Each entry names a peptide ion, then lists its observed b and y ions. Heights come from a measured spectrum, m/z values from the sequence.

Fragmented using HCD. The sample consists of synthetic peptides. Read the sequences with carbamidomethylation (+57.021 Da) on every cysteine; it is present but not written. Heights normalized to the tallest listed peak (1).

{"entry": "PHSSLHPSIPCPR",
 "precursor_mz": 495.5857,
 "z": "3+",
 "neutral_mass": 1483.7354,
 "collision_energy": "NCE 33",
 "mzs": [175.1190,235.1190,265.1312,272.1717,322.1510,330.1666,409.1830,413.7156,422.2090,432.2024,482.2451,522.2671,529.2551,582.3032,625.8192,642.3392,659.3260,694.3486,729.3712,826.4240,963.4829,1076.5670,1163.5990],
 "intensities": [0.046,0.330,0.074,0.061,0.035,0.074,0.033,0.140,0.040,0.051,0.041,0.118,1.000,0.031,0.083,0.150,0.102,0.069,0.293,0.829,0.061,0.012,0.017],
 "annotation": ["y(1)","b(2)","y(4)^2","y(2)","b(3)","b(6)^2","b(4)","y(7)^2","b(8)^2","y(3)","y(8)^2","b(5)","y(4)","y(10)^2","y(11)^2","y(5)","b(6)","y(12)^2","y(6)","y(7)","y(8)","y(9)","y(10)"]}

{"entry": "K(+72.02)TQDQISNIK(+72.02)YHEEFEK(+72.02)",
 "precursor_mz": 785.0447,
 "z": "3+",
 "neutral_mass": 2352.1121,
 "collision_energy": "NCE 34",
 "mzs": [110.0706,302.1711,430.2296,624.2875,673.3151,683.8299,753.3301,784.3674,865.4232,890.3890,962.4521,1053.4524,1253.5685,1480.6954,1567.7275],
 "intensities": [0.762,0.565,0.209,0.267,0.288,0.202,0.474,0.255,0.548,0.410,0.389,0.924,1.000,0.246,0.568],
 "annotation": ["y(1)^2","b(2)","b(3)","y(4)","b(5)","y(9)^2","y(5)","y(11)^2","b(13)^2","y(6)","y(14)^2","y(7)","y(8)","y(10)","y(11)"]}

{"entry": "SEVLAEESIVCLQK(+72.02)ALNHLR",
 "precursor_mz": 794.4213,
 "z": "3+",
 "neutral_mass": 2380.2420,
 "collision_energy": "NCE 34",
 "mzs": [175.1190,217.0819,288.2030,316.1503,723.4260,923.5421,1051.6007,1083.0909],
 "intensities": [0.861,0.577,0.167,0.296,0.154,0.119,0.135,1.000],
 "annotation": ["y(1)","b(2)","y(2)","b(3)","y(6)","y(7)","y(8)","y(18)^2"]}

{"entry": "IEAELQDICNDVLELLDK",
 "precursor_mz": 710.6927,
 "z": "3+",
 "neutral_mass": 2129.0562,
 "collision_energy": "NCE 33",
 "mzs": [147.1128,243.1339,262.1397,314.1711,365.7209,375.2238,443.2137,488.3079,556.2977,617.3505,666.3474,684.3563,730.4345,799.3832,829.5029,912.4673,944.5299,1058.5729,1072.4979,1218.6035,1301.5677,1331.6875,1446.7145],
 "intensities": [0.187,0.989,0.536,0.501,0.025,0.436,0.675,0.565,0.310,0.454,0.058,0.199,1.000,0.689,0.423,0.140,0.314,0.510,0.034,0.502,0.078,0.045,0.066],
 "annotation": ["y(1)","b(2)","y(2)","b(3)","y(6)^2","y(3)","b(4)","y(4)","b(5)","y(5)","y(11)^2","b(6)","y(6)","b(7)","y(7)","b(8)","y(8)","y(9)","b(9)","y(10)","b(11)","y(11)","y(12)"]}

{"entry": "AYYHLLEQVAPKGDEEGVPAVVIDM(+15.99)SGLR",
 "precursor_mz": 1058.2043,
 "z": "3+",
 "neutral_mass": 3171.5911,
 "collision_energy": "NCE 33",
 "mzs": [175.1190,235.1077,345.2245,432.2565,535.2300,579.2919,587.3184,648.3140,694.3188,761.3981,807.4029,890.4407,906.4713,993.0040,1005.5397,1018.4993,1049.0181,1076.5769,1117.5676,1173.6296,1188.6047,1458.7621,1469.7526],
 "intensities": [0.449,0.122,0.100,0.080,0.518,0.217,0.081,0.645,0.067,0.314,0.199,0.389,0.248,0.067,0.137,0.551,0.066,0.170,0.319,1.000,0.402,0.083,0.096],
 "annotation": ["y(1)","b(2)","y(3)","y(4)","b(4)","y(5)","y(11)^2","b(5)","y(6)","b(6)","y(7)","b(7)","y(8)","y(19)^2","y(9)","b(8)","b(19)^2","y(10)","b(9)","y(11)","b(10)","y(14)","y(27)^2"]}